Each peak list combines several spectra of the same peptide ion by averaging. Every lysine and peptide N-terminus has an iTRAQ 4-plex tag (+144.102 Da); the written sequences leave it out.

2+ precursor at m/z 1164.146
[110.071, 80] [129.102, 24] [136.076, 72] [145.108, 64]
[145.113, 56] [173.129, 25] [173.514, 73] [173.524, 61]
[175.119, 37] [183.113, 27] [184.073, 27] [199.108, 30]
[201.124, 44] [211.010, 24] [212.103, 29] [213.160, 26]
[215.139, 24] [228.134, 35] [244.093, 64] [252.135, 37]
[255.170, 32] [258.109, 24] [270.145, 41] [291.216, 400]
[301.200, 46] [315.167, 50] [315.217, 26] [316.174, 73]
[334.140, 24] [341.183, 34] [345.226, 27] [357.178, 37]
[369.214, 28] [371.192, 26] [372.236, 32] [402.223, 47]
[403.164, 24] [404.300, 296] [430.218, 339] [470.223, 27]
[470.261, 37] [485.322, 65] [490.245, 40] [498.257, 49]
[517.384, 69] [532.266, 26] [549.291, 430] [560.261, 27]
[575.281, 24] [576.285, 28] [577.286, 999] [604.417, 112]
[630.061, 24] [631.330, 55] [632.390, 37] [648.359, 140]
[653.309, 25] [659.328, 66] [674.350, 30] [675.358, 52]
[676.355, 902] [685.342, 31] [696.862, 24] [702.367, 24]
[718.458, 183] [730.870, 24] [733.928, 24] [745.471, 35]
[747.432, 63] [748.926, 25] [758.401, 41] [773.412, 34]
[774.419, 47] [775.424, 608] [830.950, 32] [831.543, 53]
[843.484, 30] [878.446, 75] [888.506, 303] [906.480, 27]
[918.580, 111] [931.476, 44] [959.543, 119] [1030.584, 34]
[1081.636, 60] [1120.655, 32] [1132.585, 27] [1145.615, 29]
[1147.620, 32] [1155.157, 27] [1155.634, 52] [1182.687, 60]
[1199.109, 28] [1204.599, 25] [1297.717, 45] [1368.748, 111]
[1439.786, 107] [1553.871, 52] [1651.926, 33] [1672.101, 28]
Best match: GNNFVVLAADTYSINSIIK
Posterior probability: 99%
Calculated mass: 2326.2776 Da | Backbone bonds with an ion: 17 of 18
Fragment ions:
ion	m/z
b4	577.286
b5	676.355
b6	775.424
a4	549.291
y1	291.216
b3	430.218
b7	888.506
y2	404.300
y5	718.458
a5	648.359
b8	959.543
y4	604.417
y7	918.580
y11	1368.748
y12	1439.786
b2	316.174
Y immonium	136.076
y3	517.384
b5-NH3	659.328
tag ion	145.108
a6	747.432
y9	1182.687
y8	1081.636
y6	831.543
parent-NH3++	1155.634
int. SIN	315.167
a3	402.223
y10	1297.717
int. SI	201.124
b6-NH3	758.401
int. IN	228.134
b9	1030.584
y14	1651.926
b10	1145.615
b4-NH3	560.261
int. SI-H2O	183.113
int. VL	213.160
int. LAAD	371.192
int. SI-CO	173.129
int. AAD	258.109

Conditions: Organism of origin: Plasmodium falciparum. Fragmentation was done with HCD.